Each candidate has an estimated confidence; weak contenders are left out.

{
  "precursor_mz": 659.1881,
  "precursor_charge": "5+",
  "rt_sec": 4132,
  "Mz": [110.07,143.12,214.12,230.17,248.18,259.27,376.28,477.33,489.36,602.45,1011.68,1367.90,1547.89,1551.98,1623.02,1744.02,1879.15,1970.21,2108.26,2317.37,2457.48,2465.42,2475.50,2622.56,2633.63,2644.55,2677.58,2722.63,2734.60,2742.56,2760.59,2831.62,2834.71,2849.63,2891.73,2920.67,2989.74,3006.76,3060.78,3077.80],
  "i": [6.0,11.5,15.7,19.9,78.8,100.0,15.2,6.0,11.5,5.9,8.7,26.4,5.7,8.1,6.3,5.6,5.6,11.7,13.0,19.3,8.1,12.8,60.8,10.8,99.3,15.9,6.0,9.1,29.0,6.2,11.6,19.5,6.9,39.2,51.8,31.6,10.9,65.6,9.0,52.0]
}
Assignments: 376.28 y1 +K(tmt) | 489.36 y2 +L | 602.45 y3 +I | 1970.21 b15 | 230.17 whole tag
Sequence: (tmt)-VNSISAGP(ox)IRTLSAK(tmt)GISDFNSILK(tmt), probability 30%
Precursor neutral mass: 3290.904 Da

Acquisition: The biological source of the sample is Bacillus subtilis PY79. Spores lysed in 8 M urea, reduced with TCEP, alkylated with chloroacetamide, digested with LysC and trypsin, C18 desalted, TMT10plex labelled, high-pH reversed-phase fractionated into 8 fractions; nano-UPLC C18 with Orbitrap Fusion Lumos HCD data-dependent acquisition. The sample: strain: PY79; material: mature spores; extract: high pH reversed-phase peptide fraction; fraction: 8. Protease for the digest: trypsin.